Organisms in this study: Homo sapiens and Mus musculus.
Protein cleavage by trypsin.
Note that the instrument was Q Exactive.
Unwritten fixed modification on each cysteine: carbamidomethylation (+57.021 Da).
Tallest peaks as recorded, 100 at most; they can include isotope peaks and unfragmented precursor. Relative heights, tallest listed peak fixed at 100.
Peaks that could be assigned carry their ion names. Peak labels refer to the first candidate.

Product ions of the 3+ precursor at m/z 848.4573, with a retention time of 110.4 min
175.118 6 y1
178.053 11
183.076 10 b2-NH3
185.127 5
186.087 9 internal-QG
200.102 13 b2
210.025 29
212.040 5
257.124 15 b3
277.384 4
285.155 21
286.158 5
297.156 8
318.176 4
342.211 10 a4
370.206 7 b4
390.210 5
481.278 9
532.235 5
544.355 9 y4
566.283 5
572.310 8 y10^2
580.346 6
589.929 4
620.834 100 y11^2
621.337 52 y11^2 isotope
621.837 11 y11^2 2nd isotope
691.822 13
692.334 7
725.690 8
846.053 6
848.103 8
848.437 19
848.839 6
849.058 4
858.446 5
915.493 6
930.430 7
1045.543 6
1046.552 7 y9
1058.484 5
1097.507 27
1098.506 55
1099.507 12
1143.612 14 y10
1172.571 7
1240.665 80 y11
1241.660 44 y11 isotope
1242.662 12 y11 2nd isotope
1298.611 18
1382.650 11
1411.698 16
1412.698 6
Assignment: AQGLYETINVTIPPGTQTDQKIR, very likely, 90%
PTMs: none
Chemical formula: C111H183N31O37
Precursor mass error: +4.3 ppm
Bonds covered: 8 of 22